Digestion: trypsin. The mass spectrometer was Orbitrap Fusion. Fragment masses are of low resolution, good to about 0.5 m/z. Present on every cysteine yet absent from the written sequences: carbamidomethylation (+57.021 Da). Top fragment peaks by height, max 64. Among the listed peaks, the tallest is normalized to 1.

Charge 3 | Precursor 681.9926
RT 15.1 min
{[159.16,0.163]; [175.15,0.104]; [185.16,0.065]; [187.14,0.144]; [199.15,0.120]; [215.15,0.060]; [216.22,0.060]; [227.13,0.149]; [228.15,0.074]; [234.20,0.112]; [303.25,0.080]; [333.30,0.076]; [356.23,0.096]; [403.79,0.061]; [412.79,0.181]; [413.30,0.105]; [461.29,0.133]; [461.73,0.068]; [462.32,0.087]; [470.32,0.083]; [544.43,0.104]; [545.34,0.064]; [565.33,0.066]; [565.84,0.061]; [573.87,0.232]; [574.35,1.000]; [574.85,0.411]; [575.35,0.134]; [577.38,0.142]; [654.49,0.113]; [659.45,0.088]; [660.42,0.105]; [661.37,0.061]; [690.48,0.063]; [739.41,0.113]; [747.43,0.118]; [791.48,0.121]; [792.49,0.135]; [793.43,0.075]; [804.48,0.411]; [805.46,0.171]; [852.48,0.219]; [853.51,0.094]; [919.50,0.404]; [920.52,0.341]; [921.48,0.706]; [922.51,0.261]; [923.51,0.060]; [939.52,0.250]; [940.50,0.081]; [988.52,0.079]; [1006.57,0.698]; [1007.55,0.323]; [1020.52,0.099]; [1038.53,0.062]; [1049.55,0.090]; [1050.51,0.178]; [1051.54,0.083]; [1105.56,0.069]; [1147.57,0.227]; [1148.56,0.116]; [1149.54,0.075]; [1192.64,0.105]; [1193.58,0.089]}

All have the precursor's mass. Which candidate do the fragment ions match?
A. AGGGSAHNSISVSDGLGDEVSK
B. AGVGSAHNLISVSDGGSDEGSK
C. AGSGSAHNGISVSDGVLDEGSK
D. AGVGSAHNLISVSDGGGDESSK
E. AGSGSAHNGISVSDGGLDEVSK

E, sequence AGSGSAHNGISVSDGGLDEVSK. Matched b and y ions by option: 16 for A, 7 for B, 13 for C, 8 for D and 18 for E.

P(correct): 99%
Explained peaks: {"y(2)": 234.20, "y(3)": 333.30, "b(6)-H2O": 413.30, "b(11)-H2O(2+)": 461.29, "y(4)": 462.32, "b(11)(2+)": 470.32, "y(11)-H2O(2+)": 544.43, "y(5)": 577.38, "y(6)": 690.48, "b(9)": 739.41, "y(7)": 747.43, "y(8)": 804.48, "y(8) M+1": 805.46, "b(10)": 852.48, "b(10) M+1": 853.51, "y(9)": 919.50, "b(11)-H2O": 921.48, "b(11)-H2O M+1": 922.51, "b(11)": 939.52, "b(11) M+1": 940.50, "y(10)-H2O": 988.52, "y(10)": 1006.57, "y(10) M+1": 1007.55, "b(12)-H2O": 1020.52, "b(12)": 1038.53, "y(11)": 1105.56, "y(12)": 1192.64, "y(12) M+1": 1193.58}